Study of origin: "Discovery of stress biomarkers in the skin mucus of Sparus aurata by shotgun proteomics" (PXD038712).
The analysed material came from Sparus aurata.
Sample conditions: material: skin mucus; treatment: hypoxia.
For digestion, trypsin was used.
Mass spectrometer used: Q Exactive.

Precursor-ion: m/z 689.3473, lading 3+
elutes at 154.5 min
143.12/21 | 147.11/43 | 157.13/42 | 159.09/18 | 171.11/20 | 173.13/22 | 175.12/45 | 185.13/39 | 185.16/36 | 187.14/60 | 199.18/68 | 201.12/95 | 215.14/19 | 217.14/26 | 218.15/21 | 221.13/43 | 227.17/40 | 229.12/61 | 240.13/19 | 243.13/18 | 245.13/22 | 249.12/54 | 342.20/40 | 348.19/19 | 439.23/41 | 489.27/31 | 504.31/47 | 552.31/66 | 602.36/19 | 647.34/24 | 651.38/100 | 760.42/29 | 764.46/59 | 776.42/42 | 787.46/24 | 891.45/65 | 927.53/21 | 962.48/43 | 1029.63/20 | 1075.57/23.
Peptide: ALQGSFYEGDAYIVLYTR - high
Precursor mass error: +2.1 ppm | Share of listed intensity explained: 28% | Cleavages seen: 7 of 17 | Protein: Scinderin like a (scinla, A0A671V506) | Protein positions: 34-51 | Observed mass: 2065.020 Da | Order not shown by the fragments: A1-L2, Q3-A11, Y16-T17
What each peak is: a2 = 157.13; y1 = 175.12; b2 = 185.13; internal AYI = 348.19; y3 = 439.23; y4 = 552.31; y5 = 651.38; y6 = 764.46; y7 = 927.53